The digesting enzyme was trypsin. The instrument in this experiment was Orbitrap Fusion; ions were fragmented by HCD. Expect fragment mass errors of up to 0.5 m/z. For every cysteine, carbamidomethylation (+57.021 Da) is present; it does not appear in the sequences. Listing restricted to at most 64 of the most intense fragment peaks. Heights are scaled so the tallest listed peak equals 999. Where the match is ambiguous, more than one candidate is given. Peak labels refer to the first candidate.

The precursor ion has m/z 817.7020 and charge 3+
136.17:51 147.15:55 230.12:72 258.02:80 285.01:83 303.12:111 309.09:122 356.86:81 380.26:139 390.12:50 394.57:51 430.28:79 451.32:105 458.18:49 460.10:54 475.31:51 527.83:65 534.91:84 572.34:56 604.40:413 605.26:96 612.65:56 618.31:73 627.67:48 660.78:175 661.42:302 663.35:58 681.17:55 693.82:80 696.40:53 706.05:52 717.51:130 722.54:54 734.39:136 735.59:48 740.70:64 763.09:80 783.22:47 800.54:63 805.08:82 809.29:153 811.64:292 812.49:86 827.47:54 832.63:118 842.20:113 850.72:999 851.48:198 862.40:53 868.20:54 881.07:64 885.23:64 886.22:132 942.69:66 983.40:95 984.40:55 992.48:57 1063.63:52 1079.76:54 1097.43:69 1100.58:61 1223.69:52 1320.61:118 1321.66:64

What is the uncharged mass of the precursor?
Subtract 1.00728 from the m/z and multiply the result by 3: 2450.084 Da.

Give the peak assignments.
y(1) at 147.15, y(3) or y(6)^2 at 303.12, y(6) at 604.40, y(6) iso1 at 605.26, y(12)^2 at 660.78, b(7)-H2O at 663.35, b(7) at 681.17, y(13)^2 at 696.40, y(7) at 717.51, b(8)-H2O at 734.39, b(8)-H2O iso1 at 735.59, y(8) at 832.63, y(16)^2 at 850.72, y(17)^2 at 886.22, y(10) at 1063.63, y(11) at 1223.69, y(12) at 1320.61, y(12) iso1 at 1321.66

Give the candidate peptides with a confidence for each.
GSCATGFAPPNAPCACDIPGFGVK
Est. probability: 99%

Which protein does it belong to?
Uncharacterized protein (KEC54_11405, A0AAX3WN23), residues 97 to 120 (shared; other genes: 1).

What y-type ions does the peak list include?
y1, y6, y7, y8, y10, y11, y12, y13, y16 and y17.

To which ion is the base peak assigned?
m/z 850.72 is identified as y(16)^2, representing the last 16 residues (PPNAPCACDIPGFGVK), charge 2+.

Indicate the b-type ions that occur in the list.
b7.